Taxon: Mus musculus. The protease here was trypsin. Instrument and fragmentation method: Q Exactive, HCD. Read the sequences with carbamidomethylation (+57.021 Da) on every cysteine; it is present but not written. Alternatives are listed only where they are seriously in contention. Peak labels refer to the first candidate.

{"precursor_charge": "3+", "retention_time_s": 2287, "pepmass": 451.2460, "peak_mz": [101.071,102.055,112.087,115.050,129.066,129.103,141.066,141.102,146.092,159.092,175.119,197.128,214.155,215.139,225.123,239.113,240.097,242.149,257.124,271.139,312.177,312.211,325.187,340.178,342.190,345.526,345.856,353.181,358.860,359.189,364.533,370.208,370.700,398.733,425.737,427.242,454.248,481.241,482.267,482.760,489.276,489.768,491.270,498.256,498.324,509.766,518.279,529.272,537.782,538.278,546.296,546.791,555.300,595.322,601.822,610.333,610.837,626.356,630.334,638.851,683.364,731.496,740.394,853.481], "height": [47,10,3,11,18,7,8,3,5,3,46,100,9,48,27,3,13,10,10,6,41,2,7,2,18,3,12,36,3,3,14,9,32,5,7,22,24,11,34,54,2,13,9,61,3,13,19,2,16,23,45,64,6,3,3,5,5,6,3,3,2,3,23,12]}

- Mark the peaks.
  immonium Q (101.071); a1 (102.055); immonium R-NH3 (112.087); immonium W (159.092); y1 (175.119); internal LQ-CO (214.155); a2 (215.139); b2-H2O (225.123); internal LQ (242.149); internal QQ (257.124); y2 (312.177); b3-H2O (353.181); internal LQQ (370.208); y4^2 (370.700); y5^2 (427.242); b4-H2O (481.241); y6-NH3^2 (482.760); y6^2 (491.270); y3 (498.256); y7-NH3^2 (546.791); y7^2 (555.300); y4 (740.394); y5 (853.481)

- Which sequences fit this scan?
  ELQQIK[GG]WHR
ID confidence: 0.99
Runners-up: nothing close